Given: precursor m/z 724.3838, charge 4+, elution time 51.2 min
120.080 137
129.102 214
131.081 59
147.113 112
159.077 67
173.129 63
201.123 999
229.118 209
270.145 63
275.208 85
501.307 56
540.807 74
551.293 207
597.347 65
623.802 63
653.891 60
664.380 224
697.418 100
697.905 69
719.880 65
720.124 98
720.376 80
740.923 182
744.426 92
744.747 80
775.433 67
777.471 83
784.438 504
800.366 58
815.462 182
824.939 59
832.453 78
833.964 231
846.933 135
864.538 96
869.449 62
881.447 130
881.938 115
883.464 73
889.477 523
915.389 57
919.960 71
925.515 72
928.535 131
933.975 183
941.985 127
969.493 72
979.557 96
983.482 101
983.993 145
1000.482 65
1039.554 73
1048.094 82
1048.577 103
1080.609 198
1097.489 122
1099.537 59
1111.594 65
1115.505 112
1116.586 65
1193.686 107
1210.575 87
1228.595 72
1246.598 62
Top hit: DLGDVYHDISLVSSSLLTDSKFGGLKK
Confidence: almost certain
Molecular formula: C129H208N32O43; Calculated monoisotopic mass: 2893.5073 Da; Error: -0.4 ppm; Bonds covered: 16 of 26; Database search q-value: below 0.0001; Protein match: Verru_Chthon cassette protein A (Amuc_0172, B2ULX2); Precursor neutral mass: 2893.506 Da; Stretches of unproven order: D1-L2, G3-Y6, I9-S10, S20-L25
Assignments: 120.080 (imm. F), 129.102 (y1-H2O), 147.113 (y1), 201.123 (a2), 229.118 (b2), 275.208 (y2), 540.807 (y10²⁺), 597.347 (y11²⁺), 653.891 (y12²⁺), 697.418 (y13²⁺), 719.880 (p-H2O⁴⁺), 720.124 (p-NH3⁴⁺), 720.376 (p-NH3⁴⁺ iso1), 740.923 (y14²⁺), 744.747 (y21³⁺), 775.433 (y15-H2O²⁺), 784.438 (y15²⁺), 800.366 (b7), 833.964 (y16²⁺), 864.538 (y8), 889.477 (y25³⁺), 915.389 (b8), 925.515 (y18-NH3²⁺), 979.557 (y9), 1048.094 (y20²⁺), 1080.609 (y10), 1097.489 (b10-H2O), 1115.505 (b10), 1193.686 (y11), 1210.575 (b11-H2O), 1228.595 (b11)

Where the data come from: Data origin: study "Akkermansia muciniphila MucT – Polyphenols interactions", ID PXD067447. Derived from Akkermansia muciniphila ATCC BAA-835. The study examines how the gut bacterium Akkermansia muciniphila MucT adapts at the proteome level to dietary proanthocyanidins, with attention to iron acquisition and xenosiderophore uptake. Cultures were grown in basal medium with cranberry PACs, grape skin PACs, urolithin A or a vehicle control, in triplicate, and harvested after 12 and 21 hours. Sample details: strain: MucT (ATCC BAA-835); material: cells; medium: basal medium; treatment: vehicle control; time: 12 h. The digesting enzyme was trypsin. The spectra come from Orbitrap Exploris 480, and fragmentation was by HCD.